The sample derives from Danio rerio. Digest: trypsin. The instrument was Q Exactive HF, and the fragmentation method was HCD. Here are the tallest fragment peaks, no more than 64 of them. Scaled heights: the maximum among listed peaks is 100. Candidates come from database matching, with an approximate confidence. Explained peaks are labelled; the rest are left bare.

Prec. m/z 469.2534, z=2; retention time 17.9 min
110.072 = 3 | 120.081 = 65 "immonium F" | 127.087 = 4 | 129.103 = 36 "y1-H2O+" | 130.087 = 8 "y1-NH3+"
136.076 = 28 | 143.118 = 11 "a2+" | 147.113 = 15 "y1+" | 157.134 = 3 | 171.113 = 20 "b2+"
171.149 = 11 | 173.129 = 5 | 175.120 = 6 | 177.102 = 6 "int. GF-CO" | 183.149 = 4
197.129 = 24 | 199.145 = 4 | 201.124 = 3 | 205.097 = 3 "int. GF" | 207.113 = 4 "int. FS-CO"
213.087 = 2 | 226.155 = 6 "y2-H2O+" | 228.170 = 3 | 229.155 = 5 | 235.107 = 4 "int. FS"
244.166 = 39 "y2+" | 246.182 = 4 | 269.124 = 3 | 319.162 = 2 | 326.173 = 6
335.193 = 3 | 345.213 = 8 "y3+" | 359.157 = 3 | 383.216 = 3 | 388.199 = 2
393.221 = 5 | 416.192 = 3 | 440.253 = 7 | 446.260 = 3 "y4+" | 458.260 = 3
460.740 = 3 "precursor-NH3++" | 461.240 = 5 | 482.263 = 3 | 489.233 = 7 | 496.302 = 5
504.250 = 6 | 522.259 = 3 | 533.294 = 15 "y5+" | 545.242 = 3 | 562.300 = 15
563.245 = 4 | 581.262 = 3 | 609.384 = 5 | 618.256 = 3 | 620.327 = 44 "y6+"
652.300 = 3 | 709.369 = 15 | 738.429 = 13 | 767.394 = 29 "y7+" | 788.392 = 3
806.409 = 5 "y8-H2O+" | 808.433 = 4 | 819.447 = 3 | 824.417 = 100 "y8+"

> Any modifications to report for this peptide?
Negative.

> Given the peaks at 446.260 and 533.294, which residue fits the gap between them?
The gap is 87.034, which matches serine (S), residue mass 87.032.

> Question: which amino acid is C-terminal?
It is lysine (K).

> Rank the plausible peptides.
  IGFSSTTPK: 99%

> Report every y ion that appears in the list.
y1, y2, y3, y4, y5, y6, y7 and y8.

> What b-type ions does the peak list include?
b2.

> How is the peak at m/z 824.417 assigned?
m/z 824.417 is due to y8+, that is, the last 8 residues (GFSSTTPK), charge 1+.

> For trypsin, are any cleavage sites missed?
Count: 0.